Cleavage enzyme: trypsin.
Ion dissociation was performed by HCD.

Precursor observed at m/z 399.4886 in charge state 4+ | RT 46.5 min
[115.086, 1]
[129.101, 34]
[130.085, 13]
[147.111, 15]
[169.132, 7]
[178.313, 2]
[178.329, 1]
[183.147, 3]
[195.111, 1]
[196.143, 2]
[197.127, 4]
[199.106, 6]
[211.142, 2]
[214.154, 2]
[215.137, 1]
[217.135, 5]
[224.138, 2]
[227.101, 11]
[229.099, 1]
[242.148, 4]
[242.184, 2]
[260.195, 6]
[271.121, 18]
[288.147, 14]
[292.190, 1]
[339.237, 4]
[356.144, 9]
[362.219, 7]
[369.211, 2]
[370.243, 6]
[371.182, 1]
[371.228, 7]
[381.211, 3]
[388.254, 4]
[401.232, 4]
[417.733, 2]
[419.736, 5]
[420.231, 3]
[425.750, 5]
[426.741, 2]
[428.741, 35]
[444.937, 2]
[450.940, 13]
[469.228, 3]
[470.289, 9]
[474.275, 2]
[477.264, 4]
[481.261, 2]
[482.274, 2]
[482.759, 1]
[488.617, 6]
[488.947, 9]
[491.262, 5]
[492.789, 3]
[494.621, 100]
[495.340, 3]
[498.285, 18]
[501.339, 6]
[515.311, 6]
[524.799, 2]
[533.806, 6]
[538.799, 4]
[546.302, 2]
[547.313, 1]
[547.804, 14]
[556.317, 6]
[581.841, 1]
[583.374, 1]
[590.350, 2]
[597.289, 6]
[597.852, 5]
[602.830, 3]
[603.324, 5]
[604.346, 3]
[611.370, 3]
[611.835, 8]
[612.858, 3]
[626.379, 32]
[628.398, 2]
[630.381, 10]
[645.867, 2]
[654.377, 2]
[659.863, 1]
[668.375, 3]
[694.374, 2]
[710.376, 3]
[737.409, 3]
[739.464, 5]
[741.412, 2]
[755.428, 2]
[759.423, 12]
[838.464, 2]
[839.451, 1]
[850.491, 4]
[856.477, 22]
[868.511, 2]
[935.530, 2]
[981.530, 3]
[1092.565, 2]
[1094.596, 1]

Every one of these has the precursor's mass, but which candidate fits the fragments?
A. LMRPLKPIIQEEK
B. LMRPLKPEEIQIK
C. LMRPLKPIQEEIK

The peptide is LMRPLKPEEIQIK (B). The counts of b and y ions that match are 13 for A, 20 for B and 15 for C.

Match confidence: high, 99%
Annotation: {"y1-H2O": 129.101, "y1-NH3": 130.085, "y1": 147.111, "internal PL-CO": 183.147, "internal PE-CO": 199.106, "internal PL": 211.142, "internal IQ-CO": 214.154, "a2": 217.135, "internal PE": 227.101, "internal IQ": 242.148, "y2-H2O": 242.184, "y2": 260.195, "internal MR": 288.147, "internal PLK": 339.237, "internal PEE": 356.144, "y3-H2O": 370.243, "y3-NH3": 371.228, "y3": 388.254, "b3": 401.232, "y7-H2O²⁺": 419.736, "y7-NH3²⁺": 420.231, "y7²⁺": 428.741, "y11³⁺": 450.940, "internal PEEI": 469.228, "a4": 470.289, "b8-H2O²⁺": 474.275, "b4-NH3": 481.261, "y8²⁺": 492.789, "y12³⁺": 494.621, "internal RPLK": 495.340, "b4": 498.285, "y4": 501.339, "b9-H2O²⁺": 538.799, "b9²⁺": 547.804, "a5": 583.374, "internal PEEIQ": 597.289, "y10²⁺": 597.852, "b10²⁺": 604.346, "b5": 611.370, "y5": 630.381, "b11-NH3²⁺": 659.863, "b11²⁺": 668.375, "internal PLKPEE": 694.374, "b6": 739.464, "y6-H2O": 741.412, "y6": 759.423, "y7-H2O": 838.464, "y7-NH3": 839.451, "y7": 856.477, "b9": 1094.596}